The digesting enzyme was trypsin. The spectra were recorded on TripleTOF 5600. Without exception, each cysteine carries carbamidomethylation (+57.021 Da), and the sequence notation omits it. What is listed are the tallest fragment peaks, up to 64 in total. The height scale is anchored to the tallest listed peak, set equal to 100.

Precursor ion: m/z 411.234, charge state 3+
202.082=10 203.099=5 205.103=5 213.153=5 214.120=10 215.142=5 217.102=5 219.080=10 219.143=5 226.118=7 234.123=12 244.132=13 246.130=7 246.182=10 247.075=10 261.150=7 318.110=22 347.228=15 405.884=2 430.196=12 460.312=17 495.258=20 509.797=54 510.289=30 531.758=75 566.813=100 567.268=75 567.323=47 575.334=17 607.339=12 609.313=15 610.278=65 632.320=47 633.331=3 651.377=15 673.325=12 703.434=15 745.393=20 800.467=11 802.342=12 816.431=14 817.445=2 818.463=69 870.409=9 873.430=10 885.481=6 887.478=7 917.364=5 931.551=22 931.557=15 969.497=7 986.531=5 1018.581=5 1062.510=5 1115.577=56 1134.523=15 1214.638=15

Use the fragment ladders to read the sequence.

The precursor sits at m/z 411.234 with charge 3+, so the neutral mass is 1230.680 Da.

y ions in order from the C-terminus, measured from water plus a proton (19.018):
y2 246.182: +227.164 = a gap that fits K + V (order open)
y3 347.228: +101.046 = T
y4 460.312: +113.084 = L/I
y5 575.334: +115.022 = D
y6 703.434: +128.100 = K
y7 818.463: +115.029 = D
y8 931.551: +113.088 = L/I
y9 1018.581: +87.030 = S
Spacing between the final y ion and MH+: 213.11 = a gap that fits G + R, or N + V (order open)

b series read N-terminus first; origin at a proton (1.007):
b2 214.120: +213.113 = a gap that fits G + R, or N + V (order open)
b? 885.481: +671.361 = residues not identified by this step
b? 986.531: +101.050 = T
Gap between the last b ion and the whole peptide (MH+, less water): 227.15 = a gap that fits A + R, or K + V, or L/I + N, or Q + V (order open)

Result: <gap 213.113>SLDKDLT<gap 227.164>, incomplete where a mass is shown. Mass does not tell L from I, so L stands for either.

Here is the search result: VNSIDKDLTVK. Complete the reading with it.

213.113 = VN (calculated 213.111)
227.164 = VK (calculated 227.163)
Its calculated mass is 1230.682 Da, and the precursor gives 1230.680.

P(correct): 99%
Explained peaks:
246.182 y2 +VK
347.228 y3 +T
460.312 y4 +L
575.334 y5 +D
703.434 y6 +K
818.463 y7 +D
931.551 y8 +I
1018.581 y9 +S
509.797 y9++
566.813 y10++ +N
214.120 b2 +VN
885.481 b8
986.531 b9 +T
800.467 y7-H2O
1115.577 y10-NH3
969.497 b9-NH3
430.196 int(NSID)